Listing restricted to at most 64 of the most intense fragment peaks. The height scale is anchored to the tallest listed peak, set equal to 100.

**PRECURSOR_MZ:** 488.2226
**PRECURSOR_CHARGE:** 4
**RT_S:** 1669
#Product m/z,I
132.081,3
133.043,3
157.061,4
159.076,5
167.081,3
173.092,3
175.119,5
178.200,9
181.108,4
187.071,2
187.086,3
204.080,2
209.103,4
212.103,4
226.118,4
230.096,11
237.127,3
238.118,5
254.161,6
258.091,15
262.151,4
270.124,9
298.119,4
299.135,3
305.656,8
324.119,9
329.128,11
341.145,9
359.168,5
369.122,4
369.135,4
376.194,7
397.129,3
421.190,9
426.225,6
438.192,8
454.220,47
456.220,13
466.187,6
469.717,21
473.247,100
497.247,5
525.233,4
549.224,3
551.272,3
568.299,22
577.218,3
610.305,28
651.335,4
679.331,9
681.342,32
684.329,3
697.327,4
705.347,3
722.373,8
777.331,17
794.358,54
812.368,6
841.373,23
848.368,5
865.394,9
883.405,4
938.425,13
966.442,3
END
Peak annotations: 473.25 is y4, 794.36 is b6-H2O, 454.22 is b3-H2O, 681.34 is y6, 610.31 is y5, 841.37 is y7, 568.30 is internal WRPQ, 469.72 is y8^2, 258.09 is internal PC[Carbamidomethyl], 456.22 is y4-NH3, 938.43 is y8, 230.10 is internal PC[Carbamidomethyl]-CO, 329.13 is internal PC[Carbamidomethyl]A, 341.15 is internal PQD, 865.39 is b7-H2O, 421.19 is y7^2, 679.33 is b5-H2O, 305.66 is y5^2, 376.19 is y3, 466.19 is internal PC[Carbamidomethyl]AH, 812.37 is b6, 254.16 is internal RP, 175.12 is y1, 497.25 is internal RPQD, 159.08 is internal DA-CO, 359.17 is y3-NH3, 298.12 is b2-H2O, 883.41 is b7, 209.10 is internal AH, 212.10 is internal PN, 525.23 is y9-H2O^2, 226.12 is internal PQ, 369.14 is internal C[Carbamidomethyl]AH, 181.11 is internal AH-CO, 262.15 is y2, 237.13 is y4^2, 551.27 is b4-H2O, 133.04 is immonium C(cam), 299.14 is internal PNS, 187.07 is internal DA
Proposed peptide: EWRPQDAEPC[Carbamidomethyl]AHPNSR (99%)
Theoretical neutral mass: 1948.8598 Da
Matched intensity: 81%
Cleavages seen: 10 of 15
Protein: Phosphoenolpyruvate carboxykinase, cytosolic [GTP] (Pck1, Q9Z2V4)
Protein positions: 390-405
Precursor neutral mass: 1948.861 Da

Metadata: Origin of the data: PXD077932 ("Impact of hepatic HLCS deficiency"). The material is from Mus musculus. Conditions of this sample: run type: fraction series; material: liver; genotype: Hlcs floxed; time: 24 h fasted; tmt mix: eGFP-injected control and iCre-injected Hlcs liver knockout; fraction: 11. Cleavage enzyme: trypsin. The peptide ions were fragmented by HCD; the mass spectrometer was Orbitrap Fusion Lumos.